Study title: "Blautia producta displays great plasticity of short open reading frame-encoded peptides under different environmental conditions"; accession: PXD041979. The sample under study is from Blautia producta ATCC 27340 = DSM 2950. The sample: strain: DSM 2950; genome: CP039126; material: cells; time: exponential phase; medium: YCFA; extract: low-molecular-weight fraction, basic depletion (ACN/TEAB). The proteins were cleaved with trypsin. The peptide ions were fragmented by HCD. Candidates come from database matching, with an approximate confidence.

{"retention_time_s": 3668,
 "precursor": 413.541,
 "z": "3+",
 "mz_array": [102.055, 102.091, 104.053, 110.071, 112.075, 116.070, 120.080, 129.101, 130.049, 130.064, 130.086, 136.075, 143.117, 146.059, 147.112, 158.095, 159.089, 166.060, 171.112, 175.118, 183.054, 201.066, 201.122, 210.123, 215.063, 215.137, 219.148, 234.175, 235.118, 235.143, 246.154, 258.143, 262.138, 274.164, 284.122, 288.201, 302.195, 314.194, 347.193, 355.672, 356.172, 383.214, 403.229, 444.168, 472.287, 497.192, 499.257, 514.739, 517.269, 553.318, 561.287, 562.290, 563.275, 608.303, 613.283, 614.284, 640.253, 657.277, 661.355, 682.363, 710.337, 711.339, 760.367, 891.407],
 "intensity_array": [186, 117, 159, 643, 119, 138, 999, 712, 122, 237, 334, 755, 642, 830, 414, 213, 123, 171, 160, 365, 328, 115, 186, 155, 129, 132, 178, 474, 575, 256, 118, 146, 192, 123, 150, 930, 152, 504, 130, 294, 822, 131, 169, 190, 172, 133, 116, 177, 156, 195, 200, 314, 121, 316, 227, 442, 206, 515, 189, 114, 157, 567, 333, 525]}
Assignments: y1 at 175.118, y2 at 288.201, y3 at 403.229, y4 at 517.269, y6 at 760.367, y7 at 891.407, y8^2 at 514.739, y4-18 at 499.257, Imm-M at 104.053, Imm-H at 110.071, Imm-W at 159.089
Potential peptides:
* IPHMGWNDLR: 0.99
Modifications: none
Calculated monoisotopic mass: 1237.6026 Da
Share of listed intensity explained: 19%
Bond coverage: 7 of 9
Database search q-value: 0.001
From protein: Imidazole glycerol phosphate synthase subunit HisH (hisH, A0ABX6J8E5)
Protein's organism: Blautia producta
Stretches of unproven order: I1-P2, G5-W6